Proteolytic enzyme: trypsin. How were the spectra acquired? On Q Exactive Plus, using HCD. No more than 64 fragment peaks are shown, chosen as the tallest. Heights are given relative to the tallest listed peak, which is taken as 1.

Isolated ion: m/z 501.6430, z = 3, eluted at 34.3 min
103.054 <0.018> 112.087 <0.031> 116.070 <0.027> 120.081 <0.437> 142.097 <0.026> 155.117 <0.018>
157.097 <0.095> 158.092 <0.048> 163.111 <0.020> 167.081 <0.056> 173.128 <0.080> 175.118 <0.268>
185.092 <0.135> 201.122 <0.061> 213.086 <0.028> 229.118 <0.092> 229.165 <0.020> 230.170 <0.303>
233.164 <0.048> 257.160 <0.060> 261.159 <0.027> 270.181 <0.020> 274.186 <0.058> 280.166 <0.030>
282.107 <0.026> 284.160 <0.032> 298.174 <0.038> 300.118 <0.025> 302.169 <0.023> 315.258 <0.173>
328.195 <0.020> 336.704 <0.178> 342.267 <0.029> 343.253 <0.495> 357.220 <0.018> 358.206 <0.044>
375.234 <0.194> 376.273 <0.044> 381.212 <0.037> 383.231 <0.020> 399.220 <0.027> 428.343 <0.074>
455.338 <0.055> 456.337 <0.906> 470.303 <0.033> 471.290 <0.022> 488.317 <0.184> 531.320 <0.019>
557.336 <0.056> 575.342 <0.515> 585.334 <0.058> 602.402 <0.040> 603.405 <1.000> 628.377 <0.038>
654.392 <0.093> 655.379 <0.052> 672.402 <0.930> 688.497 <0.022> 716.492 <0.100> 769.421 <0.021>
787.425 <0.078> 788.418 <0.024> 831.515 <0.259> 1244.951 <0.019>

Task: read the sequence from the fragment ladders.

The neutral mass calculated from the precursor m/z 501.6430 and charge 3+ is 1501.907 Da.

y series, C-terminal end first, starting from the mass of water plus a proton (19.018):
y1 175.118: +156.100 = R
y2 274.186: +99.068 = V
y3 375.234: +101.048 = T
y4 488.317: +113.083 = L/I
y6 672.402: +184.085 = possibly P + S (order not shown)
y7 787.425: +115.023 = D
Difference between MH+ and the last y ion: 715.49 = residues left unassigned

From a start of one proton (1.007), the b ions read from the N-terminal end:
b1 343.253: +342.246 = L/I with the terminal +229.16
b2 456.337: +113.084 = L/I
b3 603.405: +147.068 = F
b4 716.492: +113.087 = L/I
b5 831.515: +115.023 = D

Result: [TMT6plex]-LLFLD{184.085}LTVR, incomplete where a mass is shown. Each L may be isoleucine.

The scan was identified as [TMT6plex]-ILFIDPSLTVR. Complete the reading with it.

PS weighs 184.085, for the gap of 184.085.
Peptide mass: 1501.907 Da (calculated).

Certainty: 99%
Ion assignments:
- y1, 175.118
- y2, 274.186
- y3, 375.234
- y4, 488.317
- y6, 672.402
- y6²⁺, 336.704
- y7, 787.425
- b1, 343.253
- b2, 456.337
- b3, 603.405
- b4, 716.492
- b5, 831.515
- y1-NH3, 158.092
- y2-NH3, 257.160
- y3-H2O, 357.220
- y3-NH3, 358.206
- y4-H2O, 470.303
- y4-NH3, 471.290
- y5-H2O, 557.336
- y6-H2O, 654.392
- y6-NH3, 655.379
- y6-NH3²⁺, 328.195
- y7-H2O, 769.421
- a1, 315.258
- a2, 428.343
- a4, 688.497
- internal PS-CO, 157.097
- internal PS-H2O, 167.081
- internal SL-CO, 173.128
- internal PS, 185.092
- internal SL, 201.122
- internal DP, 213.086
- internal ID, 229.118
- internal LF-CO, 233.164
- internal LF, 261.159
- internal PSL-H2O, 280.166
- internal DPS-H2O, 282.107
- internal SLT-H2O, 284.160
- internal PSL, 298.174
- internal DPS, 300.118
- internal SLT, 302.169
- internal PSLT, 399.220
- immonium R-NH3, 112.087
- immonium F, 120.081
- whole tag, 230.170